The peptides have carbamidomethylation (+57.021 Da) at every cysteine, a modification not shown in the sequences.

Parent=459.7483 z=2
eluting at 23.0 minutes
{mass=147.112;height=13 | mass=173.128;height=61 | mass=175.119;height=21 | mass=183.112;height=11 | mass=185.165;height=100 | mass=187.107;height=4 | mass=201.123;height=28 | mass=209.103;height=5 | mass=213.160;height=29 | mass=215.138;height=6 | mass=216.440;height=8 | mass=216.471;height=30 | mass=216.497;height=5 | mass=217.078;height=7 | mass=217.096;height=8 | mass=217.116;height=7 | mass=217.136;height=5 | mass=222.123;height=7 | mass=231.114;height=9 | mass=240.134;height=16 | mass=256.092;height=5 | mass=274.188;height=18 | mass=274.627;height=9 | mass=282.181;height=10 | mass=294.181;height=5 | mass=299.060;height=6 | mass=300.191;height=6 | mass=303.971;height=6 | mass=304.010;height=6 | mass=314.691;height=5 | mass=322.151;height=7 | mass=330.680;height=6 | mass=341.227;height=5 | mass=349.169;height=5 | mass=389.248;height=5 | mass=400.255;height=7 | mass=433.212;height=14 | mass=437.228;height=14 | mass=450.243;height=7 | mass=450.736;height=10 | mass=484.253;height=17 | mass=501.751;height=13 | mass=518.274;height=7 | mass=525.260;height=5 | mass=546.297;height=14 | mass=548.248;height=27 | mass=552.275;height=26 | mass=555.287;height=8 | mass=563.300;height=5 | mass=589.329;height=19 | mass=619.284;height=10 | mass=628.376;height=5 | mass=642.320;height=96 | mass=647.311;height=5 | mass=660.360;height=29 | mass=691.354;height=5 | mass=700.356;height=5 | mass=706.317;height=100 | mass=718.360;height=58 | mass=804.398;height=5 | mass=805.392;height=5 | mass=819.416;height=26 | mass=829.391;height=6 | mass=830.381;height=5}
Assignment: VTEEAITR
Confidence: high
Close rivals: none
Mods: none | Calculated mass: 917.4818 Da | Precursor mass error: +0.3 ppm | Explained intensity: 24% | Backbone bonds with an ion: 5 of 7 | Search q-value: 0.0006 | Protein: Nuclear receptor-binding protein 2 (NRBP2, A0A3Q1N4M9) | Residues: 260-267 | Precursor neutral mass: 917.482 Da
Peak annotations: 173.128 -> a2; 175.119 -> y1; 183.112 -> b2-H2O; 201.123 -> b2; 389.248 -> y3; 450.736 -> precursor-H2O++; 589.329 -> y5; 700.356 -> y6-H2O; 718.360 -> y6; 819.416 -> y7

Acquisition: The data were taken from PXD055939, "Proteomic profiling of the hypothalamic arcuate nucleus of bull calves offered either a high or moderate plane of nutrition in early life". The material is from Bos taurus. The sample: material: hypothalamic arcuate nucleus. Digestion: trypsin. Fragmentation was carried out by HCD, with Q Exactive HF as the instrument.